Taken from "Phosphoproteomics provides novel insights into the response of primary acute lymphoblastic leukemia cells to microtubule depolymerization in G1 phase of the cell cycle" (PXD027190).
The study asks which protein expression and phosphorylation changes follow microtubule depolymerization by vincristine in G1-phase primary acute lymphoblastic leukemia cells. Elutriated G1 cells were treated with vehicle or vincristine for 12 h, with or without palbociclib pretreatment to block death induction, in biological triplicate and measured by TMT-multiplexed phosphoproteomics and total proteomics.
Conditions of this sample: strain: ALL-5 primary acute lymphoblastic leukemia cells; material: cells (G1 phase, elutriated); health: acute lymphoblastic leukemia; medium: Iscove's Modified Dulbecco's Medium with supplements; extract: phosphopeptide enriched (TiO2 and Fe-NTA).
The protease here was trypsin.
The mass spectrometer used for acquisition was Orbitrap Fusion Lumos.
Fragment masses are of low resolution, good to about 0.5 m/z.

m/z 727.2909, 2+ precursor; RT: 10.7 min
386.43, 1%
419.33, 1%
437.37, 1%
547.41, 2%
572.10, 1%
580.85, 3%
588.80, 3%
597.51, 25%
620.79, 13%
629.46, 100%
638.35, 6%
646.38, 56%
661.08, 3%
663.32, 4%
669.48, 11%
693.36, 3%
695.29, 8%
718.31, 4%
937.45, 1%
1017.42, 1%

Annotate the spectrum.
- 663.32: y5
- 386.43: b1 +(tmt)-R
- 1017.42: b6
- 661.08: b8++ +RM(ox)
- 646.38: y5-NH3
- 693.36: b4-H3PO4
- 718.31: p-H2O++

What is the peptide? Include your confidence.
#1 (tmt)-RS(ph)AS(ph)PERM(ox)D (0.99)

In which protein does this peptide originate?
Serine/arginine-rich splicing factor 7 (SRSF7, Q16629), residues 230 to 238.

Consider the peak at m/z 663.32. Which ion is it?
The peak at m/z 663.32 is the ion y5, which here means the last 5 residues (PERMD), charge 1+.

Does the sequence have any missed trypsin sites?
2 missed, following R1 and R7.

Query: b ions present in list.
b1, b6 and b8.